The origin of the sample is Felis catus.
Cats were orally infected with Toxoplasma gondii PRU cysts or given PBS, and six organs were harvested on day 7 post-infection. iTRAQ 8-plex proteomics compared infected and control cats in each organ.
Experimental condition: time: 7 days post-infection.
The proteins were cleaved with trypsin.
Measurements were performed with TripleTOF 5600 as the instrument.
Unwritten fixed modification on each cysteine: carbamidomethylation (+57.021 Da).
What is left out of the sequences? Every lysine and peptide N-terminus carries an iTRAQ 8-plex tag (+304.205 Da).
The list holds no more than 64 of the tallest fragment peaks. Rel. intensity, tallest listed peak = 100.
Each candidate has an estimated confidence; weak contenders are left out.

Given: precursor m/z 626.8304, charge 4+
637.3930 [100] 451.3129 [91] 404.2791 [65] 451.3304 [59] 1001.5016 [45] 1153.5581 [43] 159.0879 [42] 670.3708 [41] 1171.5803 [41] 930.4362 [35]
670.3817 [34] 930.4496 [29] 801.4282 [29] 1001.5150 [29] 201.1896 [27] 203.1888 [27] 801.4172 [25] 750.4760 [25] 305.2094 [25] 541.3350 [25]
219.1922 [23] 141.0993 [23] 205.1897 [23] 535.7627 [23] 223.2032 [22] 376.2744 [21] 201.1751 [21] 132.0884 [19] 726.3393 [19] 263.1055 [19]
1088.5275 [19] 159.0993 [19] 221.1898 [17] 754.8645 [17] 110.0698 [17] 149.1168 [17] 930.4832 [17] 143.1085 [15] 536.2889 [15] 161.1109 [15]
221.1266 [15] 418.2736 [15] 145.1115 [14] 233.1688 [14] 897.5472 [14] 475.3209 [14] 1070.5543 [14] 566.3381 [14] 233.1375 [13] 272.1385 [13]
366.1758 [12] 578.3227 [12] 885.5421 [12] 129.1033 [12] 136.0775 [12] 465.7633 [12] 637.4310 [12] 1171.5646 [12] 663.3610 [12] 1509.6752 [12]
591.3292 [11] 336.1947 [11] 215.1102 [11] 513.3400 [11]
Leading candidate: VHEMEASTFDGVFIWK
Probability correct: 0.99
Modified residues: only the fixed ones
Chemical formula: C102[13C]14H174N26[15N]2O31S
Precursor error: -4.2 ppm
Share of listed intensity explained: 39%
Bond coverage: 13 of 15
Protein: TNF receptor-associated factor (TRAF2, A0ABI8AGM3)
Observed mass: 2503.292 Da
Order not fixed by the main ion series: T8-D10
Interpreted peaks: 110.0698 (imm. H), 305.2094 (tag ion), 404.2791 (b(1)), 451.3129 (y(1)), 513.3400 (a(2)), 535.7627 (b(7)-H2O^2), 541.3350 (b(2)), 637.3930 (y(2)), 670.3817 (b(3)), 726.3393 (b(10)^2), 750.4760 (y(3)), 754.8645 (b(11)^2), 801.4282 (b(4)), 897.5472 (y(4)), 930.4496 (b(5)), 1001.5016 (b(6)), 1088.5275 (b(7)), 1171.5646 (b(8)-H2O)